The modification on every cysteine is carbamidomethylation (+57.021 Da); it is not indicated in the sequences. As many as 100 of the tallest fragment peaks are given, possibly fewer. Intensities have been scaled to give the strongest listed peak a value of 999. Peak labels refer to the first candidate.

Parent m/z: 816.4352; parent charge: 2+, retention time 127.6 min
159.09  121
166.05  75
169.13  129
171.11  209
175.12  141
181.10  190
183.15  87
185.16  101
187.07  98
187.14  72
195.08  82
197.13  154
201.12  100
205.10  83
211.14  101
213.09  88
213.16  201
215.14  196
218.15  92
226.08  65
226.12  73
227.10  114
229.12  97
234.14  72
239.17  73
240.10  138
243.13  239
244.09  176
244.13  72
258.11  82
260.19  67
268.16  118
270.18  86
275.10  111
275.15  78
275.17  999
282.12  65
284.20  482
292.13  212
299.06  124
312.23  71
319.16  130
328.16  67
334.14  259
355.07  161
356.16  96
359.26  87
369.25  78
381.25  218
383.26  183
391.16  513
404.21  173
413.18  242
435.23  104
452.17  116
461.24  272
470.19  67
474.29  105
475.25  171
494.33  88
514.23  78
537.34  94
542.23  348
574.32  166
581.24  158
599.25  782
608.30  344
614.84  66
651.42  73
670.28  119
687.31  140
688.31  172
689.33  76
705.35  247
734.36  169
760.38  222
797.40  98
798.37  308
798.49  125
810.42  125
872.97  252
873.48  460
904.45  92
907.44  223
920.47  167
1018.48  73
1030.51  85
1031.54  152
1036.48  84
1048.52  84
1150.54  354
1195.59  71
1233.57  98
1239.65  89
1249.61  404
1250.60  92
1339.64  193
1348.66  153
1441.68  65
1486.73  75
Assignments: 319.16 is y3+ +DGK; 475.25 is y5+ +GV; 574.32 is y6+ +V; 760.38 is y8+ +GE; 907.44 is y9+ +F; 1036.48 is y10+ +E; 1150.54 is y11+ +N; 1249.61 is y12+ +V; 1348.66 is y13+ +V; 171.11 is b2+ +VA; 284.20 is b3+ +I; 383.26 is b4+ +V; 1018.48 is y10-H2O+
Leading candidate: VAIVVNEFGEVGVDGK 0.99
Mass error: -0.5 ppm; Explained intensity: 18%; Bond coverage: 10 of 15; Protein: Cobalamin synthesis related protein CobW (cobW, O66539); Taxon: Aquifex aeolicus; Order not fixed by the main ion series: V1-A2, G9-E10, G12-V13, D14-K16

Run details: The sample material stems from Aquifex aeolicus. Conditions of this sample: strain: VF5; material: cells; medium: SME mineral medium with thiosulfate under H2/CO2; time: late exponential phase; extract: total protein extract (5% SDS), S-Trap digestion. The proteins underwent trypsin digestion. Data were collected with HCD fragmentation on Q Exactive.